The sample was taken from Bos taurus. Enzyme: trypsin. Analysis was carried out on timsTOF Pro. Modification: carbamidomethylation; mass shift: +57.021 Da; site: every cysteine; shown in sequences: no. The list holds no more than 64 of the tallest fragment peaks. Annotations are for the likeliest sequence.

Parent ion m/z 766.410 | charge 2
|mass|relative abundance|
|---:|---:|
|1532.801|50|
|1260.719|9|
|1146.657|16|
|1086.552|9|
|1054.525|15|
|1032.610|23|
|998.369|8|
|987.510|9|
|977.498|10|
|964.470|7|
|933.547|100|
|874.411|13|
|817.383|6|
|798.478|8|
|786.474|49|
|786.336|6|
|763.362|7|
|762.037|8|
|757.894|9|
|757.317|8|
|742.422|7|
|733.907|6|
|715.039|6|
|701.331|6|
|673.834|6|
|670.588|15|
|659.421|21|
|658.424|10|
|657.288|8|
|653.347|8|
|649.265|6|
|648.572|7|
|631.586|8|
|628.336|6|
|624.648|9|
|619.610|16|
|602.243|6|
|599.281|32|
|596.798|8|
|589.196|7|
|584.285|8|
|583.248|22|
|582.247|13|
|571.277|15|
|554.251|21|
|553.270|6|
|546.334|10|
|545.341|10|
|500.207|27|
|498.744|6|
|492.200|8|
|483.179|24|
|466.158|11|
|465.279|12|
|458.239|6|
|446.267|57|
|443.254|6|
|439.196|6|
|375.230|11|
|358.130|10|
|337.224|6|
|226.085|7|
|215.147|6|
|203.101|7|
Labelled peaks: 375.230 [y3 +TVR], 446.267 [y4 +A], 545.341 [y5 +V], 658.424 [y6 +L], 786.474 [y7 +Q], 933.547 [y8 +F], 1032.610 [y9 +V], 1146.657 [y10 +N], 1260.719 [y11 +N], 500.207 [b5], 599.281 [b6 +V], 874.411 [b8 +FQ], 1086.552 [b10 +LV], 483.179 [b5-NH3], 582.247 [b6-NH3], 571.277 [a6], 757.894 [p-NH3²⁺]
Proposed peptides:
1. AAENNVFQLVATVR - 99%
Monoisotopic mass: 1530.8154 Da
Cleavages seen: 9 of 13
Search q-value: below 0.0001
Source protein: Probable RNA polymerase II nuclear localization protein SLC7A6OS (SLC7A6OS, Q1JQE2)
Location: 50-63
Neutral mass: 1530.805 Da
Order not fixed by the main ion series: A1-E3, T12-R14